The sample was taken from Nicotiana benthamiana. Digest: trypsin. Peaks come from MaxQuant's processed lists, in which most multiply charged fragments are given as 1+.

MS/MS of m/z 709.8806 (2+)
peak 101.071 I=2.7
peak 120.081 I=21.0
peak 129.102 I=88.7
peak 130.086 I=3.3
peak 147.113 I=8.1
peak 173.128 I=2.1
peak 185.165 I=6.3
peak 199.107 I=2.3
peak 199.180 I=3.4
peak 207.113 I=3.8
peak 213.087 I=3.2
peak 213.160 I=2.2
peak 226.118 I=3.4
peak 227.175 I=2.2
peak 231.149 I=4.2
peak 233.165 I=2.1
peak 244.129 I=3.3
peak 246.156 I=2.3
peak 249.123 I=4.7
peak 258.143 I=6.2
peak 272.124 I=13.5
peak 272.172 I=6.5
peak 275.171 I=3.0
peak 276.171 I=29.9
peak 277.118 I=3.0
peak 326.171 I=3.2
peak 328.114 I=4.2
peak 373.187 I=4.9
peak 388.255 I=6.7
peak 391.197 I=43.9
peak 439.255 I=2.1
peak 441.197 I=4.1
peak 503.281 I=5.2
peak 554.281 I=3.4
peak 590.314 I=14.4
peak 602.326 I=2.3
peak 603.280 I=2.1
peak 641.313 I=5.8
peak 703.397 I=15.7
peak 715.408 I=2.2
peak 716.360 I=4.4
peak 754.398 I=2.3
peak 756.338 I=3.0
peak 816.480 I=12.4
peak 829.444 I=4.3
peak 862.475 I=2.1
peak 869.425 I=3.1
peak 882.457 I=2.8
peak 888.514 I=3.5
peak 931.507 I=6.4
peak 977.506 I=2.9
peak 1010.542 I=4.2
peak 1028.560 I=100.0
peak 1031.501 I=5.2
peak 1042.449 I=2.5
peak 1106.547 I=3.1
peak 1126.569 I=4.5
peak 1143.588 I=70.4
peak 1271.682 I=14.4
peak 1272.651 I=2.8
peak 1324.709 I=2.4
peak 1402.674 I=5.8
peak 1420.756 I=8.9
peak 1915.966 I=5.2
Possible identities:
1) FKDPDILSDLQK (very strong)
Monoisotopic mass: 1417.7453 Da; Share of listed intensity explained: 82%; Cleavages seen: 11 of 11; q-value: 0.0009; Cleavage: one end was not made by the enzyme
Marked peaks:
peak 101.071 I=2.7 Imm-Q
peak 120.081 I=21.0 Imm-F
peak 129.102 I=88.7 y1-H2O+
peak 130.086 I=3.3 y1-NH3+
peak 147.113 I=8.1 y1+
peak 173.128 I=2.1 ?
peak 185.165 I=6.3 ?
peak 199.107 I=2.3 ?
peak 199.180 I=3.4 internal-IL-CO
peak 207.113 I=3.8 ?
peak 213.087 I=3.2 internal-DP
peak 213.160 I=2.2 ?
peak 226.118 I=3.4 ?
peak 227.175 I=2.2 internal-IL
peak 231.149 I=4.2 ?
peak 233.165 I=2.1 ?
peak 244.129 I=3.3 internal-KD
peak 246.156 I=2.3 ?
peak 249.123 I=4.7 ?
peak 258.143 I=6.2 y2-NH3+
peak 272.124 I=13.5 ?
peak 272.172 I=6.5 ?
peak 275.171 I=3.0 y2+
peak 276.171 I=29.9 b2+
peak 277.118 I=3.0 ?
peak 326.171 I=3.2 internal-PDI
peak 328.114 I=4.2 internal-DPD
peak 373.187 I=4.9 b3-H2O+
peak 388.255 I=6.7 y3+
peak 391.197 I=43.9 b3+
peak 439.255 I=2.1 internal-PDIL
peak 441.197 I=4.1 internal-DPDI
peak 503.281 I=5.2 y4+
peak 554.281 I=3.4 ?
peak 590.314 I=14.4 y5+
peak 602.326 I=2.3 ?
peak 603.280 I=2.1 b5+
peak 641.313 I=5.8 internal-PDILSD
peak 703.397 I=15.7 y6+
peak 715.408 I=2.2 ?
peak 716.360 I=4.4 b6+
peak 754.398 I=2.3 ?
peak 756.338 I=3.0 ?
peak 816.480 I=12.4 y7+
peak 829.444 I=4.3 b7+
peak 862.475 I=2.1 ?
peak 869.425 I=3.1 ?
peak 882.457 I=2.8 ?
peak 888.514 I=3.5 ?
peak 931.507 I=6.4 y8+
peak 977.506 I=2.9 ?
peak 1010.542 I=4.2 y9-H2O+
peak 1028.560 I=100.0 y9+
peak 1031.501 I=5.2 b9+
peak 1042.449 I=2.5 ?
peak 1106.547 I=3.1 ?
peak 1126.569 I=4.5 b10-H2O+
peak 1143.588 I=70.4 y10+
peak 1271.682 I=14.4 y11+
peak 1272.651 I=2.8 b11+
peak 1324.709 I=2.4 ?
peak 1402.674 I=5.8 ?
peak 1420.756 I=8.9 ?
peak 1915.966 I=5.2 ?